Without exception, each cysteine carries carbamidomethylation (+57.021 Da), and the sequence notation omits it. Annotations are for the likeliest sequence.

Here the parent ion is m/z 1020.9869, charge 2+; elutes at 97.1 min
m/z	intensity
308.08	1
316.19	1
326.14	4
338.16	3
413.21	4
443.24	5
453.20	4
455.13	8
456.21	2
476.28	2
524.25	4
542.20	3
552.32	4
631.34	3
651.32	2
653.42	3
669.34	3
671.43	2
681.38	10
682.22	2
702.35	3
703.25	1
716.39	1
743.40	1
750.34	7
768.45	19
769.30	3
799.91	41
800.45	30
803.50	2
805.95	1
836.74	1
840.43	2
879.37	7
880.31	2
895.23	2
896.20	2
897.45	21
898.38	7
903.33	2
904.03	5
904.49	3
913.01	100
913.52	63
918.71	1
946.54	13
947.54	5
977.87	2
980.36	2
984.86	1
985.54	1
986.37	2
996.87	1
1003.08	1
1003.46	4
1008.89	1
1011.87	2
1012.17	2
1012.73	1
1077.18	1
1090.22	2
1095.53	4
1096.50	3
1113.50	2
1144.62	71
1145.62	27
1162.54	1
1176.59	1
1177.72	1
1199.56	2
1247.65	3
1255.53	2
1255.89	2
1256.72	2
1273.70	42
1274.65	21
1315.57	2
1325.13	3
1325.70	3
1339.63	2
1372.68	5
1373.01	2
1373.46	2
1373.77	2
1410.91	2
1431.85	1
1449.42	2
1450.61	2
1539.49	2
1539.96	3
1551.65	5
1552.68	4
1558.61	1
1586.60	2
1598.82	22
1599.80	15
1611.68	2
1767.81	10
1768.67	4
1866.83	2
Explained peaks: 631.34: y5, 702.35: y6, 946.54: y8, 524.25: y9^2+, 1144.62: y10, 1273.70: y11, 1372.68: y12, 1598.82: y14, 799.91: y14^2+, 913.01: y16^2+, 443.24: b4, 669.34: b6, 768.45: b7, 897.45: b8, 1095.53: b10, 1339.63: b12, 1767.81: b16, 904.03: y16-H2O^2+, 651.32: b6-H2O, 750.34: b7-H2O, 879.37: b8-H2O, 703.25: y6 isotope, 769.30: b7 isotope, 880.31: b8-H2O isotope, 898.38: b8 isotope, 947.54: y8 isotope, 1096.50: b10 isotope, 1145.62: y10 isotope, 1274.65: y11 isotope, 1599.80: y14 isotope, 1768.67: b16 isotope
Peptide: SEPEPEVEPTPFAELDVR
Probability correct: 0.99
Mods: none
Molecular formula: C90H137N21O33
Monoisotopic mass: 2039.9688 Da
Matched intensity: 66%
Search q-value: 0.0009
Stretches of unproven order: S1-E2, P3-E4, P5-E6, P11-F12, E14-D16, V17-R18

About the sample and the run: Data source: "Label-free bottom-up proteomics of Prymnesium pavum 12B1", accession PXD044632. The sample comes from Prymnesium parvum. Lyophilized cells lysed in urea/SDS buffer, sonicated, reduced (DTT), alkylated (IAA), trypsin digested; nanoLC C18 (150 mm) 183-min gradient, Orbitrap Fusion positive mode, data-dependent HCD with ion-trap MS2. Experimental condition: strain: 12B1; material: lyophilized cell pellet; extract: tryptic peptides (urea/SDS lysate). Proteolysis: trypsin. The mass spectrometer used was Orbitrap Fusion, with CID as the fragmentation method. Fragment masses are of low resolution, good to about 0.5 m/z.